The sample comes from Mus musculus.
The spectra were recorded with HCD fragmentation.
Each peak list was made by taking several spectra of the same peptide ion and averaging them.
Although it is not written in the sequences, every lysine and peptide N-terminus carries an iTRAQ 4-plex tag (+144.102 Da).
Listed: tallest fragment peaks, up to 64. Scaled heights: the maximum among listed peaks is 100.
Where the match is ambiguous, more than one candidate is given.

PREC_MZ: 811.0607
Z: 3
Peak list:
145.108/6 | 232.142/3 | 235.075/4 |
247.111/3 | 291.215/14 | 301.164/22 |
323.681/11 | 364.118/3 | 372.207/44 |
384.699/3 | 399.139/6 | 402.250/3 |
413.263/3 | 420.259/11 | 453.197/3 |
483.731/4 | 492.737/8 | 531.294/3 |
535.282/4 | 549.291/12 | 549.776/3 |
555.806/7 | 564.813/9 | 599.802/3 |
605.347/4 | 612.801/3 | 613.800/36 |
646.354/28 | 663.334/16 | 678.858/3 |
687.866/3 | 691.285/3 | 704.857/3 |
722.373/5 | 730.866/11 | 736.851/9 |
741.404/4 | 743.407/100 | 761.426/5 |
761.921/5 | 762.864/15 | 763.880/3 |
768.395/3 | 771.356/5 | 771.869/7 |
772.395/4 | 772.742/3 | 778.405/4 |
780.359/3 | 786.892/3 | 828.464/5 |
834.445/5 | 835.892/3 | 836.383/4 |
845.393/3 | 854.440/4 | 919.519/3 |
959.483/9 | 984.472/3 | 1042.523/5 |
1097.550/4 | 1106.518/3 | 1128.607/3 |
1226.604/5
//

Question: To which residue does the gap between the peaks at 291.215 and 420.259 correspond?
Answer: The peaks are 129.044 apart, matching glutamate (E) with residue mass 129.043.

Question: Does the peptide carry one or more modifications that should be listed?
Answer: Yes, list phosphorylation on S2 and oxidation on M10.

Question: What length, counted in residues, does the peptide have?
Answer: The peptide has 17 residues.

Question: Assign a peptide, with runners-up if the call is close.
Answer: SS[Phospho]PKSEIEVM[Oxidation]SEPPEEK (fairly confident, 95%)

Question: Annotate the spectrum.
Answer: 145.11 = intact tag | 232.14 = b1 | 235.08 = internal M[Oxidation]S | 247.11 = internal VM[Oxidation] | 291.22 = y1 | 301.16 = b2-H3PO4 | 323.68 = y4++ | 364.12 = internal M[Oxidation]SE | 372.21 = y5++ | 384.70 = b4++ | 399.14 = b2 | 402.25 = y2-H2O | 420.26 = y2 | 453.20 = internal EPPE | 483.73 = b6-H2O++ | 492.74 = b6++ | 531.29 = y3-H2O | 564.81 = b8-H3PO4++ | 613.80 = b8++ | 646.35 = y4 | 663.33 = b9++ | 687.87 = b10-H3PO4++ | 736.85 = b10++ | 743.41 = y5 | 768.40 = b4 | 778.41 = parent-H3PO4+++ | 828.46 = internal PKSEIE | 835.89 = b12-H2O++ | 836.38 = b12-NH3++ | 854.44 = y6-H2O | 959.48 = y7 | 984.47 = b6 | 1042.52 = y8-CH4SO | 1097.55 = b7 | 1106.52 = y8 | 1128.61 = b8-H3PO4 | 1226.60 = b8